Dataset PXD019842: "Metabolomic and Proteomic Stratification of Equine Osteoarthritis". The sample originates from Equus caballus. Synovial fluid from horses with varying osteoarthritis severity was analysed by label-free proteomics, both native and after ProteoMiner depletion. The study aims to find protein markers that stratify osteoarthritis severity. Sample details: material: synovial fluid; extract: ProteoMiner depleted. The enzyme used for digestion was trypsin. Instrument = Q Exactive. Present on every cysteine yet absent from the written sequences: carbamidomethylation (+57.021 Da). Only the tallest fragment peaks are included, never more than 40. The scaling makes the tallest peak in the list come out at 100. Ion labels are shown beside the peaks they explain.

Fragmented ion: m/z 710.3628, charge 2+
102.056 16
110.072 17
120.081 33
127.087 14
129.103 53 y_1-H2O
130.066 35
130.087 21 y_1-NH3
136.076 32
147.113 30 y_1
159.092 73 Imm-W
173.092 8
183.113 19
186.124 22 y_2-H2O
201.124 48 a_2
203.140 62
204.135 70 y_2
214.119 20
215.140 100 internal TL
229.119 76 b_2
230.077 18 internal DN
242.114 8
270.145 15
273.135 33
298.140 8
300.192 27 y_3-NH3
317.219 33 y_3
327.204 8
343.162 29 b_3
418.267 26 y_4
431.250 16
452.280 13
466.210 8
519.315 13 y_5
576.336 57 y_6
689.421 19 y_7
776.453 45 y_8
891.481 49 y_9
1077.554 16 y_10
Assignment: LDNWDSLGTTLGK (near certain, 99%)
Chemical formula: C62H98N16O22
Monoisotopic mass: 1418.7042 Da
Error: +4.8 ppm
Explained intensity: 69%
Cleavages seen: 11 of 12
Protein match: Apolipoprotein A-I (APOA1, A0A9L0RR06)
Location: 70-82
Species: Equus caballus
Neutral mass: 1418.711 Da
Specificity: one end was not made by the enzyme